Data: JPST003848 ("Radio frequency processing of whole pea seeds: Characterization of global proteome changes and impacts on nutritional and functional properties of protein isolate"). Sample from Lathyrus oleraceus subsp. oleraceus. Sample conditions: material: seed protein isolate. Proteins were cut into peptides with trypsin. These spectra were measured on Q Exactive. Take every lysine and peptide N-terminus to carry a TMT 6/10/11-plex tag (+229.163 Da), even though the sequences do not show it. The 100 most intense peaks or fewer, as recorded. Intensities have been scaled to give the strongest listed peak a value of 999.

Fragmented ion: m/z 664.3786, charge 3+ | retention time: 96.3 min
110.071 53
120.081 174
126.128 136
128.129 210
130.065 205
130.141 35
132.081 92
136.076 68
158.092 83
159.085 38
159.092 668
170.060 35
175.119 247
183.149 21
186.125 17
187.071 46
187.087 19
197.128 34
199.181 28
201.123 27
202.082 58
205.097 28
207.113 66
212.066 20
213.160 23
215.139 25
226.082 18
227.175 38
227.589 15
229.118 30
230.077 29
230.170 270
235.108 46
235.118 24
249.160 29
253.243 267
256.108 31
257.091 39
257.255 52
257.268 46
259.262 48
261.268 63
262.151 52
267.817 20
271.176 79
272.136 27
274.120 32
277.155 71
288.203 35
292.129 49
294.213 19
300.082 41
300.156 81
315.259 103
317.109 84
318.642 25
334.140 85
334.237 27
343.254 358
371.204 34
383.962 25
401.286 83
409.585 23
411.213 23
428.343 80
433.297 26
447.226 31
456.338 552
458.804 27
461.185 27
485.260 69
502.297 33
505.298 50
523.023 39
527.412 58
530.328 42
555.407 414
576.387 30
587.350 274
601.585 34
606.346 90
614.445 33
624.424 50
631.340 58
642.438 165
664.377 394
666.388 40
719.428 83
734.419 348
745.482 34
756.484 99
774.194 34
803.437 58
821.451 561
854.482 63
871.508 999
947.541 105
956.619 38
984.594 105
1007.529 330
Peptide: LLVSNDLWSFGELLR 0.99
Modifications: only the fixed ones
Formula: C90[13C]4H148N21[15N]O25
Precursor error: +2.5 ppm
Explained intensity: 76%
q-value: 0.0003
Fragment assignments: 175.119 y1; 288.203 y2; 401.286 y3; 530.328 y4; 587.350 y5; 734.419 y6; 821.451 y7; 1007.529 y8; 343.254 b1; 456.338 b2; 555.407 b3; 642.438 b4; 756.484 b5; 871.508 b6; 984.594 b7; 158.092 y1-NH3; 271.176 y2-NH3; 803.437 y7-H2O; 624.424 b4-H2O; 854.482 b6-NH3; 315.259 a1; 428.343 a2; 527.412 a3; 614.445 a4; 664.377 precursor 3+; 187.071 internal GE; 199.181 internal LL-CO; 201.123 internal DL-CO; 202.082 internal SN; 205.097 internal FG; 207.113 internal SF-CO; 213.160 internal LV; 227.175 internal LL; 229.118 internal DL; 230.077 internal ND; 235.108 internal SF; 256.108 internal WS-H2O; 274.120 internal WS; 292.129 internal SFG; 300.156 internal GEL; 317.109 internal SND; 334.140 internal FGE; 447.226 internal FGEL; 120.081 F immonium; 159.092 W immonium; 230.170 whole tag; 126.128 reporter ion; 128.129 reporter ion; 130.141 reporter ion